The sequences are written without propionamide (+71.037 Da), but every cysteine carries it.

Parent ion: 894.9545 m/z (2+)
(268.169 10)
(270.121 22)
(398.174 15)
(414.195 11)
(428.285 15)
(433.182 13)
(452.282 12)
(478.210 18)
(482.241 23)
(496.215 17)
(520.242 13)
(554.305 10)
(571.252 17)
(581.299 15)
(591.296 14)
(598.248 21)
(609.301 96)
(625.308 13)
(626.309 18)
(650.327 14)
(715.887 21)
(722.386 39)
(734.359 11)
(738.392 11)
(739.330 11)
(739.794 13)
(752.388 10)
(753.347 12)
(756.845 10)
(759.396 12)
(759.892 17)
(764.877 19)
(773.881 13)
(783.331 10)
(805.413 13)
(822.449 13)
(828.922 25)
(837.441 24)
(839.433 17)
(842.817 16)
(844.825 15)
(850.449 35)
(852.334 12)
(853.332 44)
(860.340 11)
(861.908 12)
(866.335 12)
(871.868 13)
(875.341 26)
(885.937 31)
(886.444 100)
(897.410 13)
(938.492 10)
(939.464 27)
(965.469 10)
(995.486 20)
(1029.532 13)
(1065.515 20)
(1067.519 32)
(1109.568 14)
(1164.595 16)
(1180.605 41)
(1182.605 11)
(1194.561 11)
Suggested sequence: DGVSHLIQSGGLGGLQHN (0.99)
PTMs: none
Calculated mass: 1787.8915 Da
Error: +1.7 ppm
Share of listed intensity explained: 51%
Backbone bonds with an ion: 12 of 17
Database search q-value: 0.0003
Protein match: Solute carrier family 12 member 5 (SLC12A5, Q9H2X9)
Position in protein: 775-792
Organism: Homo sapiens
Observed mass: 1787.894 Da
Cleavage: one end was not made by the enzyme
Order not shown by the fragments: G2-V3, S9-G11, G13-L15
Ions assigned: y2 = 270.12, y3 = 398.17, b5-H2O = 478.21, b5 = 496.22, b6-H2O = 591.30, b6 = 609.30, y6 = 625.31, y14 2+ = 715.89, b7 = 722.39, y7 = 738.39, y15 2+ = 759.40, y15 2+ isotope = 759.89, a8 = 822.45, b17 2+ = 828.92, y17 2+ = 837.44, b8 = 850.45, parent-H2O 2+ = 885.94, parent-NH3 2+ = 886.44, y10 = 939.46, y11 = 1067.52, b12 = 1164.60, y12 = 1180.61

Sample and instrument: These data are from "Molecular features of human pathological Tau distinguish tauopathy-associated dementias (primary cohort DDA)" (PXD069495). Origin (species): Homo sapiens. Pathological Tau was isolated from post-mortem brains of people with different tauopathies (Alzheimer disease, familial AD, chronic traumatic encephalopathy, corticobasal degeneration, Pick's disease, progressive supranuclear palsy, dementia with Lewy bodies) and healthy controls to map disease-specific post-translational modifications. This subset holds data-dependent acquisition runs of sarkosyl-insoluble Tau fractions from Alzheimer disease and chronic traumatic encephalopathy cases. Conditions of this sample: material: cerebral cortex; clinical group: chronic traumatic encephalopathy; extract: sarkosyl-insoluble fraction. Proteolysis was carried out with trypsin. Tandem mass spectra were obtained on timsTOF Pro.